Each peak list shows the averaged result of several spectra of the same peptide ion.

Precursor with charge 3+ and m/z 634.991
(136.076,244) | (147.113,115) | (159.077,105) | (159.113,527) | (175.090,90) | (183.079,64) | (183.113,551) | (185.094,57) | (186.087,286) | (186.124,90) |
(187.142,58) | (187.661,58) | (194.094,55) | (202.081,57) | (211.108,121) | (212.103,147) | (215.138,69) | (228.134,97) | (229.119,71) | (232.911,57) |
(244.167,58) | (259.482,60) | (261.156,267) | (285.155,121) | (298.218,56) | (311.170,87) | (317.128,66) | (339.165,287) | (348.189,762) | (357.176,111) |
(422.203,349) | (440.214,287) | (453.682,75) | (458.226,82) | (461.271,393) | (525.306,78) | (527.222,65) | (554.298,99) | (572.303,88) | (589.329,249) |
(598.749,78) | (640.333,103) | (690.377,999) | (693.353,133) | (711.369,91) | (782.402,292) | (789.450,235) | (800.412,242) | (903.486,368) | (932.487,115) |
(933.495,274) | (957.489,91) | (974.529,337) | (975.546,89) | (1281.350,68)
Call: E(pyro)VQTLSAAM(ox)ANVTQISNK
Chance of being right: 99%
Modified residues: cyclisation to pyroglutamate on E1 and oxidation on M9 | Molecular formula: C79H135N23O29S | Residues the ladder does not order: E1-V2, L5-S6
Assignments:
ion	m/z
y1	147.113
y2	261.156
y3	348.189
y4	461.271
y5	589.329
y6	690.377
y7	789.450
y8	903.486
y9	974.529
b2	211.108
b3	339.165
b4	440.214
b6	640.333
b7	711.369
b8	782.402
y5-NH3	572.303
y9-NH3	957.489
b4-H2O	422.203
b7-H2O	693.353
a2	183.113
a3	311.170
SA internal	159.077
AN internal	186.087
TL-CO internal	187.142
SN internal	202.081
TL internal	215.138
VQ internal	228.134
ANV internal	285.155
y9 isotope	975.546

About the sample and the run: The sample is from Escherichia coli. These are HCD spectra.